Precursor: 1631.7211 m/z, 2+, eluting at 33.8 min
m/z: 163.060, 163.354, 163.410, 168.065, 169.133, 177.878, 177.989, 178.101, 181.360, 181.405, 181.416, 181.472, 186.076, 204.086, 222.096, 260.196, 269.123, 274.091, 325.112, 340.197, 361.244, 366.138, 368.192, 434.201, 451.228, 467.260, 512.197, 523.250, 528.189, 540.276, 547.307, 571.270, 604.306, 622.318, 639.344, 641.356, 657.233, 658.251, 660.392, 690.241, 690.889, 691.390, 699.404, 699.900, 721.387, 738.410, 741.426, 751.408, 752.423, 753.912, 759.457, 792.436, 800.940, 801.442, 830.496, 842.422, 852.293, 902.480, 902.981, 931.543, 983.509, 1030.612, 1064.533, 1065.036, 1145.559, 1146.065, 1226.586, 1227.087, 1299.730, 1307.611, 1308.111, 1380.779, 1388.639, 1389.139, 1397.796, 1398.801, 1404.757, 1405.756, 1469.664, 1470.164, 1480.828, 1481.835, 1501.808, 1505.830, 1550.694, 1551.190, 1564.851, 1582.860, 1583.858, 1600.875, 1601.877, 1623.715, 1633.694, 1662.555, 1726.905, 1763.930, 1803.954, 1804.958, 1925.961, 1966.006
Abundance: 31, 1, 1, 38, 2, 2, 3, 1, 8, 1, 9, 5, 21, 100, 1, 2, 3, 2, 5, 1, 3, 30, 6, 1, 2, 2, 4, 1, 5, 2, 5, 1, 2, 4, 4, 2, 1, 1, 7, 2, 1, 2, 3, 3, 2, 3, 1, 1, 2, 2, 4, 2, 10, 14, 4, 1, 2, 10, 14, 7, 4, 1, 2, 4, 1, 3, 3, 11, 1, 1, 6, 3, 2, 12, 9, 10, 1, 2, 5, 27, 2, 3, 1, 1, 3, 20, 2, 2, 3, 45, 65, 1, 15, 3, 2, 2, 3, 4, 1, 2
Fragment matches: 260.196 y2, 361.244 y3, 547.307 y5, 660.392 y6, 759.457 y7, 830.496 y8, 931.543 y9, 1030.612 y10, 368.192 b4, 467.260 b5, 639.344 b7, 738.410 b8, 641.356 y13-NH3²⁺, 622.318 b7-NH3, 721.387 b8-NH3, 169.133 a2, 340.197 a4, 168.065 oxonium HexNAc-2H2O, 186.076 oxonium HexNAc-H2O, 204.086 oxonium HexNAc, 366.138 oxonium HexHexNAc, 528.189 oxonium Hex2HexNAc, 699.404 Y0²⁺, 800.940 Y1²⁺, 902.480 Y2²⁺, 983.509 Y3²⁺, 1064.533 Y4²⁺, 1145.559 Y5²⁺, 1397.796 Y0, 1600.875 Y1, 1803.954 Y2, 1966.006 Y3, 269.123 internal PGN, 540.276 internal PGNVTA, 699.900 Y0²⁺ iso1, 801.442 Y1²⁺ iso1, 902.981 Y2²⁺ iso1, 1065.036 Y4²⁺ iso1, 1146.065 Y5²⁺ iso1, 1398.801 Y0 iso1, 1601.877 Y1 iso1, 1804.958 Y2 iso1
Proposed peptides: {"VPGNVTAVLGETLK with an N-glycan of about 1865 Da, composition not settled": 0.90}
Precursor neutral mass: 3261.428 Da

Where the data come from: Tissue samples come in paired C and N pieces from nine donors (G2–G10), possibly cancer and adjacent normal tissue. Plasma and RB samples were processed in triplicate with additional pretreatment variants (SMSC, RPR). The proteins had been digested by trypsin. Fragmentation = HCD.